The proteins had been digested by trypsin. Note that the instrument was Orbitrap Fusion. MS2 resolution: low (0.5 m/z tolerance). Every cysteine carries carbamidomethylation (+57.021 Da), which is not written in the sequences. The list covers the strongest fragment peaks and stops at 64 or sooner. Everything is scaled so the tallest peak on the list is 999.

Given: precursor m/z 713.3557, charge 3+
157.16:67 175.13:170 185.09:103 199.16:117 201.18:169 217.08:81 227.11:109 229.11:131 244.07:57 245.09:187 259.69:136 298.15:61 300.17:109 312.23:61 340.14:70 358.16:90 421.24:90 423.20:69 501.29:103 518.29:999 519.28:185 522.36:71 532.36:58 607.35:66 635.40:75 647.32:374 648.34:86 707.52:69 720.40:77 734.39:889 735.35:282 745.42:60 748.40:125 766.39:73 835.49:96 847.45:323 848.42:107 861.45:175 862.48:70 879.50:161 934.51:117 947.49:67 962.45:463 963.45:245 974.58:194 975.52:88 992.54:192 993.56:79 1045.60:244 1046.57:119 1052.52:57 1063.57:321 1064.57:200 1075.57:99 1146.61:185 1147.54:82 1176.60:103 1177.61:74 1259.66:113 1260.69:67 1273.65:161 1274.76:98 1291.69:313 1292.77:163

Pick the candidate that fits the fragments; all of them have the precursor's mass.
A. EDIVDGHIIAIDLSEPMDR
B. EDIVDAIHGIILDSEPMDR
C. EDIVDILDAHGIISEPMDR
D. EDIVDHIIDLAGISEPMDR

The peptide is EDIVDGHIIAIDLSEPMDR (A). For the b and y ions, the match counts are 21 for A, 15 for B, 11 for C and 12 for D.

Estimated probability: 0.99
Fragment ions: y1-H2O at 157.16 | y1 at 175.13 | a2 at 217.08 | b2-H2O at 227.11 | b4 2+ at 229.11 | b2 at 245.09 | y4 2+ at 259.69 | b3-H2O at 340.14 | b3 at 358.16 | y3 at 421.24 | y4-NH3 at 501.29 | y4 at 518.29 | y4 M+1 at 519.28 | b10 2+ at 532.36 | y5 at 647.32 | y5 M+1 at 648.34 | p-H2O 3+ at 707.52 | y6 at 734.39 | y6 M+1 at 735.35 | b7-H2O at 748.40 | b7 at 766.39 | y7 at 847.45 | y7 M+1 at 848.42 | b8-H2O at 861.45 | b8-H2O M+1 at 862.48 | b8 at 879.50 | y17 2+ at 947.49 | y8 at 962.45 | y8 M+1 at 963.45 | b9-H2O at 974.58 | b9-H2O M+1 at 975.52 | b9 at 992.54 | b9 M+1 at 993.56 | b10-H2O at 1045.60 | b10-H2O M+1 at 1046.57 | b10 at 1063.57 | b10 M+1 at 1064.57 | y9 at 1075.57 | y10 at 1146.61 | y10 M+1 at 1147.54 | b11 at 1176.60 | b11 M+1 at 1177.61 | y11 at 1259.66 | y11 M+1 at 1260.69 | b12-H2O at 1273.65 | b12-H2O M+1 at 1274.76 | b12 at 1291.69 | b12 M+1 at 1292.77